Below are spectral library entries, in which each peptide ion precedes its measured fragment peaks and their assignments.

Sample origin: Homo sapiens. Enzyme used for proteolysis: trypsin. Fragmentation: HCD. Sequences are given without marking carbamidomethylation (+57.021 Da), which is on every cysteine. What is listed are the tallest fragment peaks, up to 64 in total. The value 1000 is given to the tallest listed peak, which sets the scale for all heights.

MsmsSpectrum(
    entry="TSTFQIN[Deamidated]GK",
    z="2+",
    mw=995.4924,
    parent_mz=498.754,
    mzs=[70.066, 72.082, 74.061, 84.045, 84.081, 86.097, 101.071, 102.055, 104.053, 110.072, 116.071, 120.081, 129.066, 129.102, 130.086, 131.118, 136.076, 143.081, 147.113, 161.092, 171.076, 175.119, 189.087, 197.129, 204.134, 212.103, 221.129, 225.123, 240.098, 242.150, 244.166, 272.123, 276.133, 319.161, 377.181, 384.226, 395.707, 412.741, 430.219, 432.246, 433.678, 456.317, 467.734, 480.743, 487.335, 490.291, 514.174, 520.245, 543.279, 560.303, 574.368, 614.328, 643.216, 645.409, 670.350, 687.415, 692.407, 704.354, 707.374, 732.433, 756.301, 808.419, 867.332, 895.451],
    intensities=[340, 209, 463, 244, 163, 1000, 93, 119, 46, 279, 68, 137, 66, 245, 67, 204, 72, 124, 131, 391, 84, 116, 344, 59, 180, 51, 65, 102, 50, 231, 432, 87, 52, 114, 50, 73, 116, 93, 94, 141, 96, 63, 59, 62, 49, 69, 48, 53, 93, 126, 205, 66, 94, 95, 61, 61, 148, 49, 240, 49, 437, 367, 84, 95],
    ion=["", "", "a1", "immonium Q-NH3", "immonium K-NH3", "immonium L/I", "immonium Q", "", "", "", "", "immonium F", "", "y1-H2O", "y1-NH3", "", "", "", "y1", "a2", "b2-H2O", "", "b2", "", "y2", "", "", "", "", "int QI", "", "b3-H2O", "int FQ", "y3", "int TFQ", "", "y7-H2O++", "", "", "y4", "", "", "", "", "", "", "", "", "y5-NH3", "y5", "", "", "", "", "", "", "", "", "y6", "", "", "y7", "", "y8"]
)
Reliability: secure

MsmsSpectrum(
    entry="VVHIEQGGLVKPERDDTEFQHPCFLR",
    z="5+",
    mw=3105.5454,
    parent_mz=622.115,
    mzs=[215.138, 223.155, 227.174, 228.134, 237.133, 243.133, 244.094, 251.149, 325.186, 336.202, 346.680, 353.179, 415.209, 428.287, 435.272, 449.286, 452.250, 479.257, 499.319, 525.600, 578.328, 582.488, 582.688, 582.893, 583.093, 583.289, 595.298, 628.801, 633.313, 641.402, 649.630, 651.316, 661.072, 667.818, 689.325, 692.352, 692.659, 693.838, 694.348, 725.360, 728.115, 728.362, 728.601, 735.376, 739.695, 763.391, 773.439, 801.063, 801.399, 820.428, 829.409, 834.441, 844.089, 881.097, 886.762, 902.484, 903.460, 933.517, 973.940, 1032.579, 1040.507, 1118.481, 1140.067, 1246.570],
    intensities=[95, 201, 70, 63, 89, 82, 55, 161, 82, 435, 502, 50, 70, 133, 104, 77, 31, 30, 71, 31, 71, 122, 256, 210, 123, 82, 166, 62, 57, 30, 232, 32, 66, 75, 68, 1000, 143, 64, 162, 118, 152, 160, 94, 84, 56, 56, 54, 69, 120, 178, 127, 102, 52, 54, 54, 67, 53, 108, 135, 66, 76, 96, 48, 32],
    ion=["int IE-CO", "int HI-CO", "", "int GGL", "int VH", "int IE", "", "int HI", "", "b3", "y5++", "", "y6++", "", "y3", "b4", "", "int VHIE", "", "", "b5", "y24^5", "y24^5 13C", "y24^5 13C2", "y24^5 13C3", "", "y4", "", "", "", "y15+++", "", "", "y10++", "", "y5", "", "", "", "", "", "", "", "", "", "", "", "y20+++", "y20+++ 13C", "b8", "y6", "", "", "", "y22+++", "", "", "b9", "y15++", "b10", "", "", "", ""]
)
Reliability: secure